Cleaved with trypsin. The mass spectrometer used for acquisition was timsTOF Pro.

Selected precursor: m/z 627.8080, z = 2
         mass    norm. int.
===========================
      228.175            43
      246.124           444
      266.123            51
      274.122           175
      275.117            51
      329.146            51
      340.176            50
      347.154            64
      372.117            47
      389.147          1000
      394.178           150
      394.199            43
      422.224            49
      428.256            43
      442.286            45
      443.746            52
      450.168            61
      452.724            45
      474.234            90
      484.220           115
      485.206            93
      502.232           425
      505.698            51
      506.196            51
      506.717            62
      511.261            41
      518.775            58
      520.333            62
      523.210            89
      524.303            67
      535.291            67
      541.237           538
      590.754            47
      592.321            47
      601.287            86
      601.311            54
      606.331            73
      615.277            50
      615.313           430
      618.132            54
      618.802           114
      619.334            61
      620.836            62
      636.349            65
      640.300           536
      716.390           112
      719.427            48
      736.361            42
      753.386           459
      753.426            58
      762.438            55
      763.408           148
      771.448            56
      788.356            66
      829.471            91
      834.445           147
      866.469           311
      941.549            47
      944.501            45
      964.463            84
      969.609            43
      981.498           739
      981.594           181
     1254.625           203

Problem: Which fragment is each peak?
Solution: 347.154 -> y3, 484.220 -> y4, 541.237 -> y5, 640.300 -> y6, 753.386 -> y7, 866.469 -> y8, 981.498 -> y9, 274.122 -> b2, 389.147 -> b3, 502.232 -> b4, 615.313 -> b5, 329.146 -> y3-H2O, 736.361 -> y7-NH3, 964.463 -> y9-NH3, 246.124 -> a2, 474.234 -> a4, 618.802 -> precursor-H2O 2+, 266.123 -> internal HQ

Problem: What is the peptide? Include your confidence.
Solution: C[Carbamidomethyl]IDLLVGHQAE, confident

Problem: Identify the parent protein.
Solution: Probable coniferyl aldehyde dehydrogenase (calB, Q9A777), residues 45 to 55.